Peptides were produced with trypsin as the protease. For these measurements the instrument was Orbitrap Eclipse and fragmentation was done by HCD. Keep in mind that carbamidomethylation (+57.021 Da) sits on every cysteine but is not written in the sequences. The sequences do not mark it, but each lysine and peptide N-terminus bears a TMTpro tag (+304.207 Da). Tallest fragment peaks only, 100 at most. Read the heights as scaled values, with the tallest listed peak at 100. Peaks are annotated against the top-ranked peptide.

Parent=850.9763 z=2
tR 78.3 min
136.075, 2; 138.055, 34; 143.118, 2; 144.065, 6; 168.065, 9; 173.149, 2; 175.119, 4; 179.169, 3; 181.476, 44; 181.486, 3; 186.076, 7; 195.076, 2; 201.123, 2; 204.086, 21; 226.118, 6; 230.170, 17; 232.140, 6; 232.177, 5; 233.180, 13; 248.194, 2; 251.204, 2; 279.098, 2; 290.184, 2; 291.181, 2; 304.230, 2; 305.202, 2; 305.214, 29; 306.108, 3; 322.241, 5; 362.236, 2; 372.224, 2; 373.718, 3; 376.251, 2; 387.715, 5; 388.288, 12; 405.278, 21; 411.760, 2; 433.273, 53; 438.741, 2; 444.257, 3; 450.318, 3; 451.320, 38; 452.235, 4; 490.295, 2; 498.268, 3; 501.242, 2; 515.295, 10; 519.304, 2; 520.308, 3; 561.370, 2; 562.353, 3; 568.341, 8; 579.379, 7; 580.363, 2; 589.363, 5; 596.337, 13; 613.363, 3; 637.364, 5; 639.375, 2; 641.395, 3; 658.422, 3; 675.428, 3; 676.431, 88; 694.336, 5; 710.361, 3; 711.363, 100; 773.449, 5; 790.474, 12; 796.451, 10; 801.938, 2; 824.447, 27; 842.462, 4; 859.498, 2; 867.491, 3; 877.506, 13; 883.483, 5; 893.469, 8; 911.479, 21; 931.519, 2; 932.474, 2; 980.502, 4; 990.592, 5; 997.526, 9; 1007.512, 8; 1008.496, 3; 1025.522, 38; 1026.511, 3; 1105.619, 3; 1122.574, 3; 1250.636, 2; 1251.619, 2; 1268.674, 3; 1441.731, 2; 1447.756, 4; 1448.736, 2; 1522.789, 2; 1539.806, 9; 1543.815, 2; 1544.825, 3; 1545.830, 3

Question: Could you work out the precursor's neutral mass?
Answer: 1699.938 Da, which is the difference m/z − 1.00728 multiplied by 2.

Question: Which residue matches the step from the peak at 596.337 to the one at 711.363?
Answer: Gap of 115.026 observed, consistent with residue mass 115.027 for aspartate (D).

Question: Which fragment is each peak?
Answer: 451.320 y1 +K; 579.379 y2 +Q; 676.431 y3 +P; 790.474 y4 +N; 877.506 y5 +S; 990.592 y6 +I; 1105.619 y7 +D; 1268.674 y8 +Y; 433.273 b1 +Q; 596.337 b2 +Y; 711.363 b3 +D; 824.447 b4 +I; 911.479 b5 +S; 1025.522 b6 +N; 1122.574 b7 +P; 1250.636 b8 +Q; 561.370 y2-18; 562.353 y2-17; 658.422 y3-18; 773.449 y4-17; 859.498 y5-18; 694.336 b3-17; 893.469 b5-18; 1007.512 b6-18; 1008.496 b6-17; 405.278 a1; 568.341 a2; 796.451 a4; 883.483 a5; 997.526 a6; 842.462 precursor-17^2; 201.123 IS internal; 226.118 PQ internal; 279.098 YD internal; 136.075 immonium Y; 305.214 cleaved tag

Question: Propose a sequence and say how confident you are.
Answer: {"QYDISNPQK": "99%"}